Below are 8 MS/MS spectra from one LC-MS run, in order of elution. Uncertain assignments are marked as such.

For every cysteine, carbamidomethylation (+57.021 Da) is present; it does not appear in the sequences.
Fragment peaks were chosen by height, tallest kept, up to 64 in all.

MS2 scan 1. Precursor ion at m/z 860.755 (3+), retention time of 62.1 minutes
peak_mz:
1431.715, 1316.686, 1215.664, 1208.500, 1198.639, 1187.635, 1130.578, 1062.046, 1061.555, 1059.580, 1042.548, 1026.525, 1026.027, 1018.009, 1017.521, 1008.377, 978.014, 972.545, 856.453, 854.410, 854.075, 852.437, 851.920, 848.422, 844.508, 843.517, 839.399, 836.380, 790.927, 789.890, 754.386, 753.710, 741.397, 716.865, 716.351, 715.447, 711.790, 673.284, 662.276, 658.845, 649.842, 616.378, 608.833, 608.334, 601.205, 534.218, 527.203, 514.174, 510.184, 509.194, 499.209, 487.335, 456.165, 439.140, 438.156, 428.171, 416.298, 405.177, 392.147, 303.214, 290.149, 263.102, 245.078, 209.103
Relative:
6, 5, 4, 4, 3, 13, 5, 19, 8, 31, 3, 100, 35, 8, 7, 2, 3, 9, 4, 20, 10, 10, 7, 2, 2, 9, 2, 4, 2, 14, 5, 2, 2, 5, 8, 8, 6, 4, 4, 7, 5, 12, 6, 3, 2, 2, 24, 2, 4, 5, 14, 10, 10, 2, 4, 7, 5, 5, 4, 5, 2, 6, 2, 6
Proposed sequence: CGTHAPGWMEGSHPTVAEGIVTRK with an M+2 precursor
Confidence: 90%
Other possibilities: none close
Interpreted peaks: y19++ at 1026.53, b5 at 527.20, precursor-NH3+++ at 854.41, y20++ at 1062.05, a5 at 499.21, precursor-H2O+++ at 854.08, b4 at 456.17, y19-NH3++ at 1018.01, y19-H2O++ at 1017.52, a4 at 428.17, int. HA at 209.10, y21++ at 1130.58, b5-H2O at 509.19, y2 at 303.21, y16++ at 856.45, b4-H2O at 438.16, y15++ at 790.93

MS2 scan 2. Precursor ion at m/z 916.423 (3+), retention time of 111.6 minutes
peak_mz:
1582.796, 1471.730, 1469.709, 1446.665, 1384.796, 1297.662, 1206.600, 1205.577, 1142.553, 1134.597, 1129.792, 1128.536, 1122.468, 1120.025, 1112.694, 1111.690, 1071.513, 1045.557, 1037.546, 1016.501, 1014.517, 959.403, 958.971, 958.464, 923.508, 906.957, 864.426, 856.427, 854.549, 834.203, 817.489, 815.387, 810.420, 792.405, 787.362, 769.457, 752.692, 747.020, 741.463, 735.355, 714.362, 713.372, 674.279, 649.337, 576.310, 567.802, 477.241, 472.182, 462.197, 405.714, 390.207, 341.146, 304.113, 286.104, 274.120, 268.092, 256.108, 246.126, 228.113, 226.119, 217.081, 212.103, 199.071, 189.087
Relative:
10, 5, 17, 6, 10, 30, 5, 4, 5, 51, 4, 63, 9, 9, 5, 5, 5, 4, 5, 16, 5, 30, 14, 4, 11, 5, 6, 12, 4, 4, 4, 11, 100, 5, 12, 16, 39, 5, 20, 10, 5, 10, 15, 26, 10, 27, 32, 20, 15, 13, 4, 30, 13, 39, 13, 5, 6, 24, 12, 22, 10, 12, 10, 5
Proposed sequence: DTSWPQDGFELGDYPNLPHVSSQR with an M+2 precursor
Confidence: 99%
Other possibilities: none close
Interpreted peaks: y7 at 810.42, y20++ at 1128.54, y10 at 1134.60, b3-H2O at 286.10, y4 at 477.24, int. PQD at 341.15, y11 at 1297.66, y10++ at 567.80, y11++ at 649.34, int. PQ at 226.12, b4-H2O at 472.18, y13 at 1469.71, int. PQDGFE at 674.28, y17++ iso1 at 958.97, y7++ at 405.71, int. SW at 274.12, b3 at 304.11, int. PN at 212.10, y15++ at 856.43, y8 at 923.51, y13++ at 735.36, y5 at 576.31, y14 at 1582.80, y6 at 713.37, b2 at 217.08, b2-H2O at 199.07, y20-NH3++ at 1120.03, int. SW-H2O at 256.11, y9 at 1037.55, y7-H2O at 792.41, a2 at 189.09, y17++ at 958.46, y3 at 390.21

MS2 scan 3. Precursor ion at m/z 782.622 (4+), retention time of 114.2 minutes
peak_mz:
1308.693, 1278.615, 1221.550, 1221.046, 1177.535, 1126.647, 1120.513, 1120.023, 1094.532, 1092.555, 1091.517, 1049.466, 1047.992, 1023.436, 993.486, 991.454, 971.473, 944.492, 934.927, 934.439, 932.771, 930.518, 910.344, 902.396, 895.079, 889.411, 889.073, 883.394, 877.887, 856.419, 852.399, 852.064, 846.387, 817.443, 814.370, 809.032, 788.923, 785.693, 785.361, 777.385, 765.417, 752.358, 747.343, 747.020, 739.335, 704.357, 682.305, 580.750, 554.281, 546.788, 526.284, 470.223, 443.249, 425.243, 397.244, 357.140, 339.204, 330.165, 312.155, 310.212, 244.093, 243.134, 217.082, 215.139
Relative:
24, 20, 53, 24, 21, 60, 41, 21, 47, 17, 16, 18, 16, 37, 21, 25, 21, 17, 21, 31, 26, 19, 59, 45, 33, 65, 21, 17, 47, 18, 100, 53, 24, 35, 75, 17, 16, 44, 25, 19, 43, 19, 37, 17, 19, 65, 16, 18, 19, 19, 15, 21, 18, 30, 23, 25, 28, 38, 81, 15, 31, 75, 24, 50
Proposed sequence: ESILELSN[Deamidated]GSLNLHDTLQHLCETCGQR with an M+2 precursor
Confidence: 90%
Other possibilities: none close
Interpreted peaks: y22+++ iso1 at 852.40, b3-H2O at 312.16, y21+++ at 814.37, y7 at 910.34, y22+++ at 852.06, y21++ iso1 at 1221.55, y14++ at 877.89, y20+++ iso1 at 785.69, b3 at 330.17, y8 at 1023.44, y23+++ at 895.08, y15++ at 934.44, b4-H2O at 425.24, y24+++ at 932.77, y16++ at 991.45, y20+++ at 785.36, b2 at 217.08, y21++ at 1221.05, y19++ at 1120.02, y20++ at 1177.54, b5-H2O at 554.28, b4 at 443.25, y9++ at 580.75, y19+++ at 747.02, y18++ at 1091.52, y17++ at 1047.99

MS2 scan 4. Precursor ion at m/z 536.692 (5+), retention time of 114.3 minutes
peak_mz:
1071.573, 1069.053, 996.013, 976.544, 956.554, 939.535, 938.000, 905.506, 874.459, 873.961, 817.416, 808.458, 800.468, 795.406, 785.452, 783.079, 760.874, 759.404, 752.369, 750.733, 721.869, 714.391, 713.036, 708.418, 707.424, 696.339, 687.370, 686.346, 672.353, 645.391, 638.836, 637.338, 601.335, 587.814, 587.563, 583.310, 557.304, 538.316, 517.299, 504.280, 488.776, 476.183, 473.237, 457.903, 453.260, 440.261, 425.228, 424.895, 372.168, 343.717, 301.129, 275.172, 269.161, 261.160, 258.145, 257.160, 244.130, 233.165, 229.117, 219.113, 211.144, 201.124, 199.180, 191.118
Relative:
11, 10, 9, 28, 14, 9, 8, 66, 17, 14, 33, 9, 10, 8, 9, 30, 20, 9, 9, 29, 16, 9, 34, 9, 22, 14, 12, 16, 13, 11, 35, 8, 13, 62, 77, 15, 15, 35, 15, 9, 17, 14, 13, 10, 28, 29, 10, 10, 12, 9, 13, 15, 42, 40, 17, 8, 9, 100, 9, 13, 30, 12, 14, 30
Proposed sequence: LFAPLFDKIIEDYHAPYKLEQK with an M+1 precursor
Confidence: 99%
Other possibilities: none close
Interpreted peaks: a2 at 233.17, y7 at 905.51, b2 at 261.16, y10++ at 638.84, y17+++ at 713.04, y13++ at 817.42, int. PL at 211.14, y19+++ at 783.08, int. FA-CO at 191.12, y18+++ at 750.73, y7++ at 453.26, y8 at 976.54, y12++ at 760.87, y8++ at 488.78, y14++ iso1 at 874.46, y2-NH3 at 258.15, y9++ at 557.30, y2 at 275.17, y4 at 517.30, y14++ at 873.96, int. YH at 301.13, int. PLFD at 473.24, int. FA at 219.11, int. PLFDK at 601.34, int. YHA at 372.17, y5 at 645.39, y17++ at 1069.05, int. DK at 244.13, y12-NH3++ at 752.37, int. LFDK at 504.28, int. PYKLEQ at 759.40, y6 at 808.46, y2-H2O at 257.16, y15++ at 938.00

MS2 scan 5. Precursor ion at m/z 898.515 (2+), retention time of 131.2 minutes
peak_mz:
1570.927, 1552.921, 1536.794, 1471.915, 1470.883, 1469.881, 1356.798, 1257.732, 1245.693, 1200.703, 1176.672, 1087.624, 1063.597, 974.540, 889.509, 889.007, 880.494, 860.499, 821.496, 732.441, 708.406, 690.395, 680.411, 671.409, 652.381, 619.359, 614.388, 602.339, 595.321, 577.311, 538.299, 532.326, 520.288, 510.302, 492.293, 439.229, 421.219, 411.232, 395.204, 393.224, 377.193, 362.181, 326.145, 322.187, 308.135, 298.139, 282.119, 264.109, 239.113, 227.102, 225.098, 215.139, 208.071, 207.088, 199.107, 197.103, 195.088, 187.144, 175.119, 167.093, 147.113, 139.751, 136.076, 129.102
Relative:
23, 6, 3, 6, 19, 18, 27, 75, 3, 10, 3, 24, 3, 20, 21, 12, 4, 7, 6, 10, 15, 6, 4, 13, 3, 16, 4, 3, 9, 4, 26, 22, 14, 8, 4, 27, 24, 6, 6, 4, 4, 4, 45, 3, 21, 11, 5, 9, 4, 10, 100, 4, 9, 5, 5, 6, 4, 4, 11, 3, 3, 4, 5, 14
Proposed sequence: SHTLVGLLNQLSPLFR with an M+1 precursor
Confidence: 99%
Other possibilities: none close
Interpreted peaks: b2 at 225.10, y11 at 1257.73, b3 at 326.15, b4 at 439.23, y12 at 1356.80, b5 at 538.30, b4-H2O at 421.22, y9 at 1087.62, y14 at 1570.93, y4 at 532.33, b3-H2O at 308.14, precursor-NH3++ at 889.51, y8 at 974.54, y13 iso1 at 1470.88, y13 at 1469.88, y5 at 619.36, b7 at 708.41, b5-H2O at 520.29, precursor-H2O++ at 889.01, y1 at 175.12, y10 at 1200.70, y6 at 732.44, b6 at 595.32, a5 at 510.30, y7 at 860.50, b7-H2O at 690.40, y14-H2O at 1552.92, a4 at 411.23, b8 at 821.50, a2 at 197.10, b2-H2O at 207.09, a7 at 680.41, int. TL at 215.14, b6-H2O at 577.31, int. TL-CO at 187.14, int. HT at 239.11, y2 at 322.19, b10 at 1063.60, b11 at 1176.67, b12-H2O at 1245.69

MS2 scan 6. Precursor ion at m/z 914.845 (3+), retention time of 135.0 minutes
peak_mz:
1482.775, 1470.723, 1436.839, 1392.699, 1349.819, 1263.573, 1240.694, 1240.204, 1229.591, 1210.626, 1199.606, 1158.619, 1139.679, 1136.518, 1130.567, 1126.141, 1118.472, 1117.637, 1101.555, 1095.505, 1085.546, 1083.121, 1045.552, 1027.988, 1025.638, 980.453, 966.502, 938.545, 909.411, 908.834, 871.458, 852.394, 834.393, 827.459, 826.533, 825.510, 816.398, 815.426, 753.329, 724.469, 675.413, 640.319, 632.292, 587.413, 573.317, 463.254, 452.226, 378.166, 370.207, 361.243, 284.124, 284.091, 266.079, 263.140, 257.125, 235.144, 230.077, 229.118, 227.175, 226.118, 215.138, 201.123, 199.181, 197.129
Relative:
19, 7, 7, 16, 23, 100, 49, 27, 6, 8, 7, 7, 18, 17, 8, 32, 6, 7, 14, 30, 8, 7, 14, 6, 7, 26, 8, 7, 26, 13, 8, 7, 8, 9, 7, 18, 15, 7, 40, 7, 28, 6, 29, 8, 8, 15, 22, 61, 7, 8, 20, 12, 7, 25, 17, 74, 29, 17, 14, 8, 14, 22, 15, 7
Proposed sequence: YVDISGNSLKDLSPLNSLTHLLTLK with an M+1 precursor
Confidence: 90%
Other possibilities: none close
Interpreted peaks: a2 at 235.14, b3 at 378.17, y21++ at 1126.14, y12++ at 675.41, y23++ at 1240.20, b2 at 263.14, y12 at 1349.82, y7 at 825.51, y10 at 1139.68, b13 at 1392.70, precursor-NH3+++ at 908.83, y3 at 361.24, y5 at 587.41, y13 at 1436.84, y21-NH3++ at 1117.64, y6 at 724.47, y9 at 1025.64

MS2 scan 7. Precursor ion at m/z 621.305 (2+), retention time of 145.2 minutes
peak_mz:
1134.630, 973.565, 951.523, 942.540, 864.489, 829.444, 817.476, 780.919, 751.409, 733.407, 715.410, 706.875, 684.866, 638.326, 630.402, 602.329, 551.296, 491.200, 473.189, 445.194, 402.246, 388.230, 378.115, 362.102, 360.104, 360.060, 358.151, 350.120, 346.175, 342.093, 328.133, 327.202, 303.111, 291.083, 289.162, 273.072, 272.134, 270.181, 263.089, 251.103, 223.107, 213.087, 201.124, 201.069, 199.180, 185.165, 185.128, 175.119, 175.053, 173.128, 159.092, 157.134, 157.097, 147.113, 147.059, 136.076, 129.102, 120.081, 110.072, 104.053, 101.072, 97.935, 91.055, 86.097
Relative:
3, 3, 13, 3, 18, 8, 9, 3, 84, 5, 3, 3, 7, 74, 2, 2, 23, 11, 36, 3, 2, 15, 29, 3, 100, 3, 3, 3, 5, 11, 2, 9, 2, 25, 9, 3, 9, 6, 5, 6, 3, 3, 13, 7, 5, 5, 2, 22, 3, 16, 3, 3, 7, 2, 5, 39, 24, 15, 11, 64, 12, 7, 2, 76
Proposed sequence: [Formyl]-MMSLLSYVNR
Confidence: 85%
Other possibilities: none close
Interpreted peaks: b3-H2O at 360.10, y6 at 751.41, immonium L/I at 86.10, y5 at 638.33, immonium M at 104.05, immonium Y at 136.08, b4-H2O at 473.19, b3 at 378.12, b2 at 291.08, y4 at 551.30, y1 at 175.12, y7 at 864.49, int. SL-CO at 173.13, y3 at 388.23, y8 at 951.52, int. SL at 201.12, b4 at 491.20, y2 at 289.16, y2-NH3 at 272.13, int. SY at 251.10, a2 at 263.09, b2-H2O at 273.07, int. SY-CO at 223.11, a3 at 350.12

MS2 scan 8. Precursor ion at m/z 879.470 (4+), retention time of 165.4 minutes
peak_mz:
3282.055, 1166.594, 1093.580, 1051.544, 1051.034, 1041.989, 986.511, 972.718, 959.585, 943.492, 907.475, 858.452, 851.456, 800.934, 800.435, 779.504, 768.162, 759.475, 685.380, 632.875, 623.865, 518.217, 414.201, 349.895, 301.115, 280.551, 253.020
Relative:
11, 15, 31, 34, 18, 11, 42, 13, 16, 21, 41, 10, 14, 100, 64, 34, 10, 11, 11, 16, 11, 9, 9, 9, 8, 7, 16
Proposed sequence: IPVVSVIAIMGTTEESAVDPLTDILELRNEMR with an M+3 precursor
Confidence: 60%
Other possibilities: none close
Interpreted peaks: y13++ iso1 at 800.93, y13++ at 800.44, y17++ at 986.51, y15++ at 907.48, b8 at 779.50, y18++ iso1 at 1051.54, y18++ at 1051.03

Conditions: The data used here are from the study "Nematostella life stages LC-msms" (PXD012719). Sample source (organism): Nematostella vectensis. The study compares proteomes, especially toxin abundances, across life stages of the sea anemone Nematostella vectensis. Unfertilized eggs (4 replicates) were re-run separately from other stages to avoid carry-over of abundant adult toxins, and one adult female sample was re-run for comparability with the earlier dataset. Protein cleavage by trypsin. Mass spectrometer Q Exactive, fragmentation HCD.